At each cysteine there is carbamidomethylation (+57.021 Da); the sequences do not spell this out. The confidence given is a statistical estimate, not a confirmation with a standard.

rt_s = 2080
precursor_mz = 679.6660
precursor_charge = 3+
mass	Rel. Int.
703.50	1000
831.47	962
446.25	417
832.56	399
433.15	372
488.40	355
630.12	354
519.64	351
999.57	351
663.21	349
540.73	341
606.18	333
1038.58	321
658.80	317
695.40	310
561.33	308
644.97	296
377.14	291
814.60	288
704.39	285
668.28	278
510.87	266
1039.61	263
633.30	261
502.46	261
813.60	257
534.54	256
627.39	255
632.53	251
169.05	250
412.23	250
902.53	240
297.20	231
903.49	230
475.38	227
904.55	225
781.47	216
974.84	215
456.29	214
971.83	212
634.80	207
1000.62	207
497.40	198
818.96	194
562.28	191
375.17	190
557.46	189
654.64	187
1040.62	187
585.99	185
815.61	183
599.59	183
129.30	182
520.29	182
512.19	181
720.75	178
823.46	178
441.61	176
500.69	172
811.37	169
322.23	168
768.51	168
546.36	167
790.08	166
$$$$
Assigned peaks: 446.25 is y4; 561.33 is y5; 831.47 is y8; 902.53 is y9; 999.57 is y10; 557.46 is y11++; 695.40 is b5; 823.46 is b7; 412.23 is b7++; 1038.58 is b9; 519.64 is b9++; 510.87 is b9-H2O++; 703.50 is y7 or b13++; 832.56 is y8 isotope; 1000.62 is y10 isotope; 1039.61 is b9 isotope
Peptide call: YREVM[Oxidation]GATNPAQAADGTIR
Confidence: 99%
Formula: C84H137N27O30S; Calculated mass: 2035.9745 Da; Precursor error: +0.8 ppm; Explained intensity: 35%; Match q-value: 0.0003; Protein match: Nucleoside diphosphate kinase (ndk, A9W4A4); Position in protein: 86-104; Taxon: Methylorubrum extorquens; Residues whose order the peaks leave open: Y1-M5, G6-A7, Q12-A14, G16-R19

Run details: Organism of origin: Methylorubrum extorquens PA1. The sample: strain: PA1; material: bacterial cells. enzyme=trypsin. Setup: Orbitrap Fusion, HCD. Low-resolution MS/MS; allow 0.5 m/z on fragment masses.